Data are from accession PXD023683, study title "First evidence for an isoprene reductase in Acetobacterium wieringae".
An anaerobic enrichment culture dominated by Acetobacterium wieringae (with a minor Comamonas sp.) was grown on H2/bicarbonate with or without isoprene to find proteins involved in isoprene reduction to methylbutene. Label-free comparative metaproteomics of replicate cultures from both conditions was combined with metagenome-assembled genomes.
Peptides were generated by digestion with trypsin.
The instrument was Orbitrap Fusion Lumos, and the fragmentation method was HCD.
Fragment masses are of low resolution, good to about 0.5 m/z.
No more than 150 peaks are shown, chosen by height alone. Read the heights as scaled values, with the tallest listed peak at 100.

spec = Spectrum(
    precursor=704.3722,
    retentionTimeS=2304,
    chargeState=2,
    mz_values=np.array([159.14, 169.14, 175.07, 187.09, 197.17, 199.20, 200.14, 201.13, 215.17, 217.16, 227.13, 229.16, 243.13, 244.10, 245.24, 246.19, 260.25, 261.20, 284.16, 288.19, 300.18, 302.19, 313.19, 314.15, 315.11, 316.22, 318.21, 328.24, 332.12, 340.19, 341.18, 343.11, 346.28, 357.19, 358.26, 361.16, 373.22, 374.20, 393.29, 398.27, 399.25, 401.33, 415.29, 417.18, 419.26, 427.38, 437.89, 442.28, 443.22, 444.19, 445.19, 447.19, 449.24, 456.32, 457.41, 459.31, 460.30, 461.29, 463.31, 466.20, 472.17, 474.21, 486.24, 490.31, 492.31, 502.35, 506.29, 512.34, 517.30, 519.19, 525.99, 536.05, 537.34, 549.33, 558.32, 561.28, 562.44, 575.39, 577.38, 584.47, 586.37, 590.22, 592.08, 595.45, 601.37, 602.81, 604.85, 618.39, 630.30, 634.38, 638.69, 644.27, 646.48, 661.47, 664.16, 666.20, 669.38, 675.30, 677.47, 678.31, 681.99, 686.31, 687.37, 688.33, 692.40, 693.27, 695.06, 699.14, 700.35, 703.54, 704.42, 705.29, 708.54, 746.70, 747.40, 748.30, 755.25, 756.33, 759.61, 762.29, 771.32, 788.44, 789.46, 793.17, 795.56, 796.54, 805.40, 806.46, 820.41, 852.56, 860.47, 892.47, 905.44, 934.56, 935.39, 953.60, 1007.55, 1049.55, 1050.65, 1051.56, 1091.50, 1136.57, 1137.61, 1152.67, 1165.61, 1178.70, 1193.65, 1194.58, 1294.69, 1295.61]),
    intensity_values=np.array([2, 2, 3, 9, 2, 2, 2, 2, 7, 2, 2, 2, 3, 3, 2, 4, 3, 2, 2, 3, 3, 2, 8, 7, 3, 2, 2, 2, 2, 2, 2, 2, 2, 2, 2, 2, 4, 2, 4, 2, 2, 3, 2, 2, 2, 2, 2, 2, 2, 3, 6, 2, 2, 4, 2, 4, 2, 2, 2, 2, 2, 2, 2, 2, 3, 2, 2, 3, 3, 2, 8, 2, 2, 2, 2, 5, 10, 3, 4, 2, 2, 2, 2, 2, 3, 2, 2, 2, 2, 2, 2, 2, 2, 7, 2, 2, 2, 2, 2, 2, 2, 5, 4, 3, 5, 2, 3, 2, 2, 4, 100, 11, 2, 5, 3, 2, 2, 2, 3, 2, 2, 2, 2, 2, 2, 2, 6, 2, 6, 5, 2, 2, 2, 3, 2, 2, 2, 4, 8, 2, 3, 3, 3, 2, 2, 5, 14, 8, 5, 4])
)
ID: ITGSDELDALFVK
P(correct): 99%
Modified residues: none | Error: +0.4 ppm | Share of listed intensity explained: 20% | Bonds covered: 11 of 12 | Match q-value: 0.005
Annotation:
  1193.65 y(11)
  187.09 a(2)
  1194.58 y(11) iso1
  215.17 b(2)
  805.40 y(7)
  692.40 y(6)
  1294.69 y(12)
  246.19 y(2)
  577.38 y(5)
  1295.61 y(12) iso1
  1049.55 y(9)
  456.32 b(5)-H2O
  393.29 y(3)
  244.10 a(3)
  1136.57 y(10)
  1137.61 y(10) iso1
  934.56 y(8)
  229.16 y(2)-NH3
  474.21 b(5)
  506.29 y(4)
  806.46 y(7) iso1
  197.17 b(2)-H2O
  341.18 b(4)-H2O
  788.44 y(7)-NH3
  693.27 y(6) iso1